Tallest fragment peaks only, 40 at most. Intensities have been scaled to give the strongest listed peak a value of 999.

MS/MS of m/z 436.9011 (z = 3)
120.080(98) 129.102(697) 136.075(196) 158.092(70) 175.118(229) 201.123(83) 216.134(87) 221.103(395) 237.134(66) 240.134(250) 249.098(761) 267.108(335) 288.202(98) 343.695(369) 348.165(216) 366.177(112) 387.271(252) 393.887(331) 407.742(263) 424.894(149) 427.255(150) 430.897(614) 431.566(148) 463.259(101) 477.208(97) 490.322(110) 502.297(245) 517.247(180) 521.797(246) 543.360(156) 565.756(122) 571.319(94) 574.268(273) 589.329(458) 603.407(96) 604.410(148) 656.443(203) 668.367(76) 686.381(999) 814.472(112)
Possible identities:
#1 EHVEKPSDVLR | 99%
Modified residues: none
Calculated monoisotopic mass: 1307.6834 Da
Precursor error: -1.4 ppm
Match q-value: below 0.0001
Neutral mass: 1307.681 Da
Order taken from the database: none
Fragment annotation: 175.118 y1, 288.202 y2, 387.271 y3, 502.297 y4, 589.329 y5, 686.381 y6, 343.695 y6²⁺, 814.472 y7, 407.742 y7²⁺, 521.797 y9²⁺, 393.887 y10³⁺, 267.108 b2, 366.177 b3, 158.092 y1-NH3, 571.319 y5-H2O, 668.367 y6-H2O, 463.259 y8-H2O²⁺, 249.098 b2-H2O, 348.165 b3-H2O, 477.208 b4-H2O, 430.897 precursor-H2O³⁺, 237.134 internal HV

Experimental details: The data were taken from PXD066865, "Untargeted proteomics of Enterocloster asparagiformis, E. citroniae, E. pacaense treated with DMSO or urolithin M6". The sample: material: cell lysate; treatment: vehicle (DMSO); time: 4 h. Digestion enzyme: trypsin. Spectrometer: Orbitrap Fusion.